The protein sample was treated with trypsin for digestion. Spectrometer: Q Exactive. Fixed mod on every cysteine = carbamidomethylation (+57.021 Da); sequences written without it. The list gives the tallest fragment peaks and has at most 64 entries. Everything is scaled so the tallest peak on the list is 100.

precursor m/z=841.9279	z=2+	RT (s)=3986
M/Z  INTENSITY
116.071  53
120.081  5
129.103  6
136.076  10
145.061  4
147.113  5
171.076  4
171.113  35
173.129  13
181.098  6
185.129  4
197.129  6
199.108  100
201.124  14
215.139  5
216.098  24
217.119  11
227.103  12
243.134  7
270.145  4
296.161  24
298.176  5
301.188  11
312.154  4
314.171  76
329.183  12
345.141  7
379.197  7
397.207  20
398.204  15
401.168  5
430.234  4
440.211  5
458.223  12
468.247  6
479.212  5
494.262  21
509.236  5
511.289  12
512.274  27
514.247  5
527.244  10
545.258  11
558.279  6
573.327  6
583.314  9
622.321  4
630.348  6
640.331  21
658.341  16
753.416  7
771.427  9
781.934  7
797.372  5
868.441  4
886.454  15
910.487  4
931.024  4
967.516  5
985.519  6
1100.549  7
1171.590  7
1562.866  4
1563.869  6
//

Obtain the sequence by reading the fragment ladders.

At charge 2+, a precursor m/z of 841.9279 gives a neutral mass of 1681.841 Da.

The y-ion series, read from the C-terminus, with a start of 19.018 (water plus a proton):
y1 116.071: +97.053 = P
y2 217.119: +101.048 = T
y3 314.171: +97.052 = P
y5 512.274: +198.103 = a gap (could be P + T, in either order)
y6 583.314: +71.040 = A
Last y -> MH+ (whole peptide): 1099.53 = residues left unassigned

In the b series, reading runs from the N-terminus and begins at a proton (1.007):
b2 145.061: +144.054 = a gap (could be G + S, in either order)
b3 216.098: +71.037 = A
b4 329.183: +113.085 = L/I
b5 458.223: +129.040 = E
b6 545.258: +87.035 = S
b7 658.341: +113.083 = L/I
b8 771.427: +113.086 = L/I
b9 886.454: +115.027 = D
b10 985.519: +99.065 = V
b11 1100.549: +115.030 = D
b12 1171.590: +71.041 = A

What the steps support is [144.054]ALESLLDVDA[198.103]PTP; they leave the rest open. L = Leu or Ile.

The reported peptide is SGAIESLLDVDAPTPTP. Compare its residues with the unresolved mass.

Gap 144.054 -> SG (144.053)
Gap 198.103 -> PT (198.100)
Total: 1681.841 Da calculated, 1681.841 Da from the precursor.

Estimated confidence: very strong
Labelled peaks:
- y1, 116.071
- b2, 145.061
- internal SL-CO, 173.129
- internal AI, 185.129
- y2-H2O, 199.108
- internal SL, 201.124
- internal IE-CO, 215.139
- b3, 216.098
- y2, 217.119
- internal IE, 243.134
- internal APT, 270.145
- y3-H2O, 296.161
- a4, 301.188
- y3, 314.171
- b4, 329.183
- y4-H2O, 397.207
- internal DVDA, 401.168
- a5, 430.234
- b5-H2O, 440.211
- b5, 458.223
- y5-H2O, 494.262
- y5, 512.274
- b6-H2O, 527.244
- b6, 545.258
- y6, 583.314
- a7, 630.348
- b7-H2O, 640.331
- b7, 658.341
- b8-H2O, 753.416
- b8, 771.427
- b9-H2O, 868.441
- b9, 886.454
- b10-H2O, 967.516
- b10, 985.519
- b11, 1100.549
- b12, 1171.590